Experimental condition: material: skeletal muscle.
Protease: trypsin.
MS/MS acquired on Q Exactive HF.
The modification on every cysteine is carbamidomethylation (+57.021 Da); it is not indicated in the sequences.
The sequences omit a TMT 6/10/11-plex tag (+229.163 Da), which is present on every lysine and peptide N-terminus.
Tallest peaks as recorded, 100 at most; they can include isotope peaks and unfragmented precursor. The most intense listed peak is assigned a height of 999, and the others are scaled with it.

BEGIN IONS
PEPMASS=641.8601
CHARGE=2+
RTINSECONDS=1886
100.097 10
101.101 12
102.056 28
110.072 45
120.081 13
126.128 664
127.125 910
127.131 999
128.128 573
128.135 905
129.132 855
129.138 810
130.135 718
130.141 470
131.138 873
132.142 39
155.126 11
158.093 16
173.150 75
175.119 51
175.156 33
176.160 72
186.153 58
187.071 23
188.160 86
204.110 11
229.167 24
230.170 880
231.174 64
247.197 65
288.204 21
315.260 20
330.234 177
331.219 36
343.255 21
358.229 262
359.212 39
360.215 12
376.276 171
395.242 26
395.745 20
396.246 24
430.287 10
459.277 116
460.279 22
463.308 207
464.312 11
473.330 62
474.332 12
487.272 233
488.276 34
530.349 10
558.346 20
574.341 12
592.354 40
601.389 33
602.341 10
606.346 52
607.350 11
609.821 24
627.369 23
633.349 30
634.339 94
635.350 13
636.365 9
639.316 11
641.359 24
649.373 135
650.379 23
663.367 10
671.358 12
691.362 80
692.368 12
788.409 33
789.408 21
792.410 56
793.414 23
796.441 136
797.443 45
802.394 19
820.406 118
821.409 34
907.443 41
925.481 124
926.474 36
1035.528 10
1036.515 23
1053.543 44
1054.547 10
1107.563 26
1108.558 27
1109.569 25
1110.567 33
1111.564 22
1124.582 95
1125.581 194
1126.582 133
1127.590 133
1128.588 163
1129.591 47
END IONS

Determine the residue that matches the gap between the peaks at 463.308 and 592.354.
The observed gap, 129.046, agrees with the residue mass of glutamate (E), 129.043.

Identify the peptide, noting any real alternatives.
QEFGESK
Conf.: almost certain

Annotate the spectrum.
reporter (127.131); reporter (127.125); reporter (128.135); cleaved tag (230.170); reporter (131.138); reporter (129.132); reporter (129.138); reporter (130.135); reporter (126.128); reporter (128.128); reporter (130.141); b1 (358.229); b2 (487.272); y2 (463.308); a1 (330.234); y1 (376.276); y5 (796.441); y4 (649.373); y6 (925.481); b5 (820.406); a2 (459.277); b3 (634.339); b4 (691.362); cleaved tag iso1 (231.174); a5 (792.410); a3 (606.346); y5 iso1 (797.443); b6 (907.443); y3 (592.354); reporter iso1 (132.142); b5 iso1 (821.409); b2 iso1 (488.276); precursor-NH3++ (633.349); Imm-E (102.056); internal-GE (187.071); a5 iso1 (793.414); y4 iso1 (650.379); a2 iso1 (460.279); b5-H2O (802.394); Imm-F (120.081); y3-H2O (574.341); b4 iso1 (692.368); y2 iso1 (464.312); a3 iso1 (607.350); a4 (663.367)

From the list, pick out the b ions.
b1, b2, b3, b4, b5 and b6.

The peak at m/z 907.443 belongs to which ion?
m/z 907.443 is labelled b6, which refers to the first 6 residues (QEFGES), charge 1+.

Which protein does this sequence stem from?
Methylmalonyl-CoA mutase, mitochondrial (Mmut, P16332), residues 587 to 593.